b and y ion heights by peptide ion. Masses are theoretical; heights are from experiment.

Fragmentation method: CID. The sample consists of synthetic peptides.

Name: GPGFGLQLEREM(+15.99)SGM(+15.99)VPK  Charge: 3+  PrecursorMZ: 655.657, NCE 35
212.103	2	b3
244.166	4	y2
274.149	1	y5²⁺
343.234	1	y3
359.171	6	b4
391.183	1	y7²⁺
416.193	3	b5
455.704	1	y8²⁺
490.269	1	y4
528.285	3	b10²⁺
529.277	5	b6
533.755	11	y9²⁺
547.291	2	y5
592.807	4	b11²⁺
598.276	14	y10²⁺
634.323	45	y6
654.818	1	y11²⁺
666.324	1	b12²⁺
709.840	5	b13²⁺
718.847	30	y12²⁺
770.420	3	b8
775.389	19	y13²⁺
781.358	1	y7
803.900	100	y14²⁺
811.869	2	b15²⁺
861.403	7	b16²⁺
877.434	18	y15²⁺
899.462	2	b9
905.945	51	y16²⁺
910.401	3	y8
954.471	1	y17²⁺
1055.563	1	b10
1066.502	1	y9
1184.606	1	b11
1195.545	1	y10
1331.641	1	b12
1418.673	1	b13
1475.695	1	b14
1549.771	1	y13

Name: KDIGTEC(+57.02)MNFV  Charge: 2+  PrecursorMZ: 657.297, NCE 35
244.129	2	b2
258.145	1	b5²⁺
265.155	10	y2
357.213	8	b3
379.198	4	y3
414.235	5	b4
468.202	2	b8²⁺
510.238	6	y4
515.282	17	b5
525.223	9	b9²⁺
598.757	100	b10²⁺
644.325	20	b6
670.269	8	y5
799.311	10	y6
804.356	10	b7
935.396	16	b8
957.380	8	y8
1049.439	23	b9
1070.464	5	y9
1185.491	5	y10
1196.507	4	b10

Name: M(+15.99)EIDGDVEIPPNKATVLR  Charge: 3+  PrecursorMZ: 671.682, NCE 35
244.663	2	y4²⁺
277.085	9	b2
280.182	1	y5²⁺
288.203	1	y2
344.229	2	y6²⁺
387.271	1	y3
390.169	15	b3
401.251	2	y7²⁺
449.777	4	y8²⁺
488.319	3	y4
498.303	54	y9²⁺
505.196	5	b4
554.846	28	y10²⁺
559.356	7	y5
562.218	5	b5
619.367	14	y11²⁺
687.451	4	y6
726.414	6	y13²⁺
754.925	27	y14²⁺
763.364	3	b14²⁺
776.313	3	b7
801.494	3	y7
812.439	100	y15²⁺
813.888	25	b15²⁺
868.981	98	y16²⁺
898.547	7	y8
905.356	8	b8
919.964	5	b17²⁺
933.502	22	y17²⁺
995.600	14	y9
1018.440	4	b9
1108.684	2	y10
1115.493	1	b10
1237.726	1	y11

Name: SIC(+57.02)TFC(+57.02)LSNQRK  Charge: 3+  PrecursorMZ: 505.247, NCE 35
147.113	1	y1
152.111	1	y2²⁺
201.123	6	b2
216.140	1	y3²⁺
273.161	1	y4²⁺
303.214	1	y2
316.677	1	y5²⁺
361.154	2	b3
373.219	1	y6²⁺
431.272	1	y3
453.235	1	y7²⁺
462.202	1	b4
526.769	1	y8²⁺
545.315	1	y4
577.293	11	y9²⁺
609.270	1	b5
632.347	1	y5
657.308	100	y10²⁺
684.313	1	b11²⁺
713.850	1	y11²⁺
745.432	1	y6
769.301	1	b6
882.385	1	b7
905.462	1	y7
969.417	1	b8

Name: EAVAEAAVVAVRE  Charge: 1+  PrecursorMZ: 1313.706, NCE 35
371.193	1	b4
403.230	1	y3
474.267	2	y4
500.235	1	b5
571.272	4	b6
573.336	2	y5
642.309	9	b7
672.404	2	y6
741.378	12	b8
743.441	2	y7
814.478	49	y8
840.446	10	b9
911.483	5	b10
943.521	2	y9
1010.552	1	b11
1014.558	5	y10
1113.626	7	y11
1166.653	39	b12
1184.663	100	y12

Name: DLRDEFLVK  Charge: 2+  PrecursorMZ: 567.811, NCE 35
229.118	1	b2
246.181	1	y2
315.148	1	b5²⁺
318.192	1	y5²⁺
359.265	1	y3
375.705	1	y6²⁺
385.219	1	b3
388.682	1	b6²⁺
445.224	1	b7²⁺
453.756	1	y7²⁺
494.759	1	b8²⁺
500.246	2	b4
506.334	3	y4
510.298	100	y8²⁺
629.289	2	b5
635.376	2	y5
750.403	1	y6
776.357	2	b6
889.441	6	b7
906.504	1	y7
988.510	8	b8

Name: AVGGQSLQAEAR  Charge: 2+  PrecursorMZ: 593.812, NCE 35
171.113	3	b2
175.119	3	y1
228.134	4	b3
246.156	28	y2
285.156	4	b4
344.193	1	y6²⁺
375.199	27	y3
413.214	18	b5
446.236	62	y4
451.738	7	y8²⁺
480.249	5	y9²⁺
500.246	48	b6
508.760	87	y10²⁺
558.294	14	y11²⁺
574.294	79	y5
613.330	13	b7
687.378	39	y6
741.389	19	b8
774.410	100	y7
812.426	13	b9
902.469	18	y8
941.469	21	b10
959.490	11	y9
1012.506	8	b11
1016.512	83	y10